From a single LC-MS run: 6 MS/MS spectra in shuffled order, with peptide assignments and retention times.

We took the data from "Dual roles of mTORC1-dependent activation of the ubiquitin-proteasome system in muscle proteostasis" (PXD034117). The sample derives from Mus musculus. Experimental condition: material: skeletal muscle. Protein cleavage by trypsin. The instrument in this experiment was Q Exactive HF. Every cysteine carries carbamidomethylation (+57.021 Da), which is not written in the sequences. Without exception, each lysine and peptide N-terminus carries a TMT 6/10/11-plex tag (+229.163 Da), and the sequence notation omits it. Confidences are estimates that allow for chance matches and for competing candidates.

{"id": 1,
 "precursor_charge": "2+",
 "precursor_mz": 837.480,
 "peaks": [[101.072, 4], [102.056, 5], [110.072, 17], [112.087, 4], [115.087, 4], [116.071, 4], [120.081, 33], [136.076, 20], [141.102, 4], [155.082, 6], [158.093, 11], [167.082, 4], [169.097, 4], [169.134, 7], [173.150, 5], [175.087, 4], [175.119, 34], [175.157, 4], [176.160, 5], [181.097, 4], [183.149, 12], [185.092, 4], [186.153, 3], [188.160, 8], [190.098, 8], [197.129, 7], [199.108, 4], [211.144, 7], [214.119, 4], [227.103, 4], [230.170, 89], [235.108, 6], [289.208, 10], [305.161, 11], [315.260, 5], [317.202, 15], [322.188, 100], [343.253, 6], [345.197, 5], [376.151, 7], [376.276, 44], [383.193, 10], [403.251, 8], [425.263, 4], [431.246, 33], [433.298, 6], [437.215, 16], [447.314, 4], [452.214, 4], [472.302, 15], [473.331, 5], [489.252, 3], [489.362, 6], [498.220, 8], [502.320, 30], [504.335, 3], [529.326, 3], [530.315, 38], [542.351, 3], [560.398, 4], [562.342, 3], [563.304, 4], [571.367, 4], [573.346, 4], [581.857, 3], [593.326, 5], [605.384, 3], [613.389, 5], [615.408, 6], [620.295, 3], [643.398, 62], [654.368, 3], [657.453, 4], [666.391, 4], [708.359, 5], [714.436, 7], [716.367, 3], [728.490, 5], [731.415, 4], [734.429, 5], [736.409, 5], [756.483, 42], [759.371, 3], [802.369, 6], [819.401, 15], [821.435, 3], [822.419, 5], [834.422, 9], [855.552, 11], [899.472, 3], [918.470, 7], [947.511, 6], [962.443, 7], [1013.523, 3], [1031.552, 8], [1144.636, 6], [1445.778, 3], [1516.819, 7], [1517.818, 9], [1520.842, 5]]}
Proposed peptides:
  SNVLLVPLGDDFR: 0.99
Ions assigned: {"175.119": "y1", "322.188": "y2", "437.215": "y3", "819.401": "y7", "918.470": "y8", "1031.552": "y9", "1144.636": "y10", "317.202": "b1", "431.246": "b2", "530.315": "b3", "643.398": "b4", "756.483": "b5", "855.552": "b6", "158.093": "y1-NH3", "305.161": "y2-NH3", "802.369": "y7-NH3", "289.208": "a1", "403.251": "a2", "502.320": "a3", "615.408": "a4", "728.490": "a5", "169.134": "int VP-CO", "183.149": "int PL-CO", "197.129": "int VP", "211.144": "int PL", "214.119": "int NV", "383.193": "int PLGD", "498.220": "int PLGDD", "112.087": "imm. R-NH3", "120.081": "imm. F", "230.170": "tag ion"}
Likely also present: LETYYNATEPVISFYDK/3 at m/z 837.78, with y1 376.276, b3 573.346, y3 654.368, b4 736.409, b5 899.472, b6 1013.523
Eluted at 83.0 min

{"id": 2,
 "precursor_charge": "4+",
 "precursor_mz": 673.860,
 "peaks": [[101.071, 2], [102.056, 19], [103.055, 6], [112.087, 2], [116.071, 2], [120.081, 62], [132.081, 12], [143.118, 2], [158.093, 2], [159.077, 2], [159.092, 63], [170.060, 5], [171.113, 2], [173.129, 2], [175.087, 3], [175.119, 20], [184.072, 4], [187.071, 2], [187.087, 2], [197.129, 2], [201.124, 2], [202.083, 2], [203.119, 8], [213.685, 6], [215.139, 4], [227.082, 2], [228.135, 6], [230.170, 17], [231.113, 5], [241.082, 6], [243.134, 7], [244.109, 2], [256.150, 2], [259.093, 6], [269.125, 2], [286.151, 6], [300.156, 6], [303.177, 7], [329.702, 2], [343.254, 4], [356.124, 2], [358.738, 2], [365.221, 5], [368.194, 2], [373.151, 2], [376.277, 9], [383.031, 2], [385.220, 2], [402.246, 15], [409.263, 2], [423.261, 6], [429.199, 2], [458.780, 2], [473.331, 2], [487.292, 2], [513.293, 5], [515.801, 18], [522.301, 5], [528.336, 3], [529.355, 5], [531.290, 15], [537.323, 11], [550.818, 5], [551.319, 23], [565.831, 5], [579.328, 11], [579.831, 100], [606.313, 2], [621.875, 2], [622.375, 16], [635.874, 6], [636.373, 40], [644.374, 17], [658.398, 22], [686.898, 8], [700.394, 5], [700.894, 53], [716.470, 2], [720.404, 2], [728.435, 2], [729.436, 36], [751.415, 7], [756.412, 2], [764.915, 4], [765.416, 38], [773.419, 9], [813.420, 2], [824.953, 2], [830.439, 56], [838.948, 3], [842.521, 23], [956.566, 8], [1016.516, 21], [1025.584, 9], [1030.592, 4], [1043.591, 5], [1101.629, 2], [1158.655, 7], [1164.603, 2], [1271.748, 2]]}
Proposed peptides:
  KEEAGGAGLEEFWGELEVQR: 0.99
Ions assigned: {"175.119": "y1", "303.177": "y2", "402.246": "y3", "531.290": "y4", "644.374": "y5", "773.419": "y6", "830.439": "y7", "1016.516": "y8", "716.470": "b2", "358.738": "b2++", "423.261": "b3++", "458.780": "b4++", "487.292": "b5++", "1030.592": "b6", "515.801": "b6++", "1101.629": "b7", "551.319": "b7++", "1158.655": "b8", "579.831": "b8++", "1271.748": "b9", "636.373": "b9++", "700.894": "b10++", "765.416": "b11++", "838.948": "b12++", "158.093": "y1-NH3", "286.151": "y2-NH3", "385.220": "y3-NH3", "756.412": "b11-H2O++", "143.118": "int GL-CO", "159.077": "int GE-CO", "171.113": "int GL", "187.071": "int GE", "215.139": "int LE-CO", "228.135": "int VQ", "241.082": "int EE-H2O", "243.134": "int LE", "244.109": "int WG", "259.093": "int EE", "300.156": "int GLE", "373.151": "int WGE", "429.199": "int GLEE", "101.071": "imm. Q", "102.056": "imm. E", "112.087": "imm. R-NH3", "120.081": "imm. F", "159.092": "imm. W", "230.170": "tag ion"}
Eluted at 79.1 min

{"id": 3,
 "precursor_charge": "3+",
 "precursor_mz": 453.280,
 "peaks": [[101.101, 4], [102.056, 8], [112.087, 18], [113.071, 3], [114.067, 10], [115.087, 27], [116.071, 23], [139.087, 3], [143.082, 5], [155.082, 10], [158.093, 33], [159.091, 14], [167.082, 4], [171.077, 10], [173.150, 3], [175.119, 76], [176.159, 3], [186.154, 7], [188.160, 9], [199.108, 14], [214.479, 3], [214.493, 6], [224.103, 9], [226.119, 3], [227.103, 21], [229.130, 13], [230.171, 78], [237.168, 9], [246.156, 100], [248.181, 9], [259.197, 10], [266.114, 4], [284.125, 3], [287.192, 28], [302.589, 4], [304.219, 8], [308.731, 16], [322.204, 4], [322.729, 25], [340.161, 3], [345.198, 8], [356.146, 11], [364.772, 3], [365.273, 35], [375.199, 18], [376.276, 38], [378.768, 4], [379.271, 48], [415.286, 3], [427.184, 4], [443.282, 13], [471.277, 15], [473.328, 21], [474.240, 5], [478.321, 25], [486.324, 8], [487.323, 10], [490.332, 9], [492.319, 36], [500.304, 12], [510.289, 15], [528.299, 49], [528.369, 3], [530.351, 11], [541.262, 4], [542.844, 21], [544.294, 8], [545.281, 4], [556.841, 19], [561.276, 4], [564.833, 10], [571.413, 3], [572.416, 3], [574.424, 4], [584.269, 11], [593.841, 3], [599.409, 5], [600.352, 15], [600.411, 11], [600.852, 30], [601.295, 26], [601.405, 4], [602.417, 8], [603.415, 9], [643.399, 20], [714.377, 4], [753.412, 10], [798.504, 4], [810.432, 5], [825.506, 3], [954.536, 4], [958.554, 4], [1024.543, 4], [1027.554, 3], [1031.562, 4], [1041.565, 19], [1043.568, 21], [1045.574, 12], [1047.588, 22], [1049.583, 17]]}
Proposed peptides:
  GKLPEEAR: 0.99
Ions assigned: {"175.119": "y1", "246.156": "y2", "375.199": "y3", "601.295": "y5", "714.377": "y6", "287.192": "b1", "322.729": "b2++", "379.271": "b3++", "492.319": "b5++", "556.841": "b6++", "158.093": "y1-NH3", "229.130": "y2-NH3", "584.269": "y5-NH3", "259.197": "a1", "356.146": "int PEE", "427.184": "int PEEA", "102.056": "imm. E", "112.087": "imm. R-NH3", "230.171": "tag ion"}
Eluted at 24.1 min

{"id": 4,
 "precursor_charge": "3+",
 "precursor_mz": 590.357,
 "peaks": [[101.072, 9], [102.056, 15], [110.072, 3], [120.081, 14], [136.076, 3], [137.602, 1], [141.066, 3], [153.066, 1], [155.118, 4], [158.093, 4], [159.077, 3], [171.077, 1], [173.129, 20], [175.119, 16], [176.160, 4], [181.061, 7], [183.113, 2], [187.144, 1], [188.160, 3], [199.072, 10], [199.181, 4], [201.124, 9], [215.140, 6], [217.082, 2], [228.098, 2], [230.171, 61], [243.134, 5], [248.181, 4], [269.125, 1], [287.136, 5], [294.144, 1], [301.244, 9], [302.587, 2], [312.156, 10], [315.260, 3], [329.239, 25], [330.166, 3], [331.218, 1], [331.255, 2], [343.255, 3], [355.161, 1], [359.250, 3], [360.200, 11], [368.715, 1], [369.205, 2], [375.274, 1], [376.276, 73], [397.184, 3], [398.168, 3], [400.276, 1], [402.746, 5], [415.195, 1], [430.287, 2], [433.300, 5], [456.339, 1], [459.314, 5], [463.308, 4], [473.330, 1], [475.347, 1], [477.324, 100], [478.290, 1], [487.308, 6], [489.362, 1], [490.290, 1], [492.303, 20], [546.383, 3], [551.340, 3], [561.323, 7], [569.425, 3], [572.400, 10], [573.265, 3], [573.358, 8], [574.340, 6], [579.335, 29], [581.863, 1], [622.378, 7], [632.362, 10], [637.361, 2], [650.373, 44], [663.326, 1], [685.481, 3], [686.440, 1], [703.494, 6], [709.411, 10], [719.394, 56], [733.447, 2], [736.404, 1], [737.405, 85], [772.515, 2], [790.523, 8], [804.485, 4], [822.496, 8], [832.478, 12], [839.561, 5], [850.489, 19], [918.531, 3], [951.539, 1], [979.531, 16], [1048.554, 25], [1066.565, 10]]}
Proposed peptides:
  VYSASLESLLTK: 0.99
Ions assigned: {"376.276": "y1", "477.324": "y2", "703.494": "y4", "790.523": "y5", "329.239": "b1", "492.303": "b2", "579.335": "b3", "650.373": "b4", "737.405": "b5", "850.489": "b6", "979.531": "b7", "1066.565": "b8", "359.250": "y1-NH3", "459.314": "y2-H2O", "572.400": "y3-H2O", "685.481": "y4-H2O", "772.515": "y5-H2O", "561.323": "b3-H2O", "632.362": "b4-H2O", "719.394": "b5-H2O", "832.478": "b6-H2O", "1048.554": "b8-H2O", "301.244": "a1", "551.340": "a3", "622.378": "a4", "709.411": "a5", "822.496": "a6", "951.539": "a7", "141.066": "int SA-H2O", "159.077": "int SA", "173.129": "int SL-CO", "183.113": "int SL-H2O", "187.144": "int LT-CO", "199.072": "int ES-H2O", "201.124": "int SL", "215.140": "int LT", "217.082": "int ES", "243.134": "int LE", "312.156": "int SLE-H2O", "330.166": "int SLE", "102.056": "imm. E", "136.076": "imm. Y", "230.171": "tag ion"}
Eluted at 82.9 min

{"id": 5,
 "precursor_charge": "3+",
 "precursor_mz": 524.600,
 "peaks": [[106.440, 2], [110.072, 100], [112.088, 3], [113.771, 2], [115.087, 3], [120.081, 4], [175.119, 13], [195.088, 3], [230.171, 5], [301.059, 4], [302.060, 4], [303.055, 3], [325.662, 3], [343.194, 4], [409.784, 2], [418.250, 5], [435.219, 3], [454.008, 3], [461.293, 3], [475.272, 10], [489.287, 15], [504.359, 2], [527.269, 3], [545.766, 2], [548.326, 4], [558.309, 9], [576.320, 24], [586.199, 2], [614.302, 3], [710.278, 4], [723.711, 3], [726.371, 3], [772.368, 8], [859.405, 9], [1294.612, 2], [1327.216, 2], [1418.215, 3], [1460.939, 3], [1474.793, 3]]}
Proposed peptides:
  TSASHSSASGHTGR: 0.99
Ions assigned: {"175.119": "y1", "527.269": "y5", "614.302": "y6", "772.368": "y8", "859.405": "y9", "418.250": "b2", "489.287": "b3", "576.320": "b4", "558.309": "b4-H2O", "435.219": "b7-H2O++", "461.293": "a3", "548.326": "a4", "195.088": "int GH", "110.072": "imm. H", "112.088": "imm. R-NH3", "230.171": "tag ion"}
Eluted at 11.3 min

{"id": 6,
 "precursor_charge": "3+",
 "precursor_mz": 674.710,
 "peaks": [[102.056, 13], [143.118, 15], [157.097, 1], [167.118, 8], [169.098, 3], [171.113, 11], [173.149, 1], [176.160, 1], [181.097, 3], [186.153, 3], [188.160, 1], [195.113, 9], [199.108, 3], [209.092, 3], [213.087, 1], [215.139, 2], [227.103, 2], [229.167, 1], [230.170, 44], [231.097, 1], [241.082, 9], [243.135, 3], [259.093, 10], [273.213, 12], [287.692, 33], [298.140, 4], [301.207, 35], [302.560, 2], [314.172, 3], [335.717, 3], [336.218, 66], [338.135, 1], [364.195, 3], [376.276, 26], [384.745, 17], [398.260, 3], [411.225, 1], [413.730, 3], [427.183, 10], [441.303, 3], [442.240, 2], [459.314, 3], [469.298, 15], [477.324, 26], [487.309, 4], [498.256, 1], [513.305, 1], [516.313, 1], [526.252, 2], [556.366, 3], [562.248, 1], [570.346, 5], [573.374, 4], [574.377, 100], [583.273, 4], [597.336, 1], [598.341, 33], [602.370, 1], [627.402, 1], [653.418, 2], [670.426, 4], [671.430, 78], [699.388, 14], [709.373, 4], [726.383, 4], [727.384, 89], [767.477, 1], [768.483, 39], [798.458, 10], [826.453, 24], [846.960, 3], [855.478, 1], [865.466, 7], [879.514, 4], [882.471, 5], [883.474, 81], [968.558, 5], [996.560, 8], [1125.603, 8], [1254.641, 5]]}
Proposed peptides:
  APAEEVGIEEPPPTK: 0.99
Ions assigned: {"376.276": "y1", "477.324": "y2", "574.377": "y3", "287.692": "y3++", "671.430": "y4", "336.218": "y4++", "768.483": "y5", "384.745": "y5++", "301.207": "b1", "398.260": "b2", "469.298": "b3", "598.341": "b4", "727.384": "b5", "826.453": "b6", "883.474": "b7", "996.560": "b8", "1125.603": "b9", "1254.641": "b10", "459.314": "y2-H2O", "556.366": "y3-H2O", "653.418": "y4-H2O", "879.514": "y6-H2O", "709.373": "b5-H2O", "865.466": "b7-H2O", "273.213": "a1", "441.303": "a3", "570.346": "a4", "699.388": "a5", "798.458": "a6", "855.478": "a7", "968.558": "a8", "143.118": "int GI-CO", "157.097": "int VG", "167.118": "int PP-CO", "169.098": "int PA", "171.113": "int GI", "181.097": "int PT-H2O", "195.113": "int PP", "199.108": "int PT", "209.092": "int EP-H2O", "215.139": "int IE-CO", "227.103": "int EP", "231.097": "int EE-CO", "241.082": "int EE-H2O", "243.135": "int IE", "259.093": "int EE", "298.140": "int PAE", "427.183": "int PAEE", "526.252": "int PAEEV", "583.273": "int PAEEVG", "102.056": "imm. E", "230.170": "tag ion"}
Eluted at 49.3 min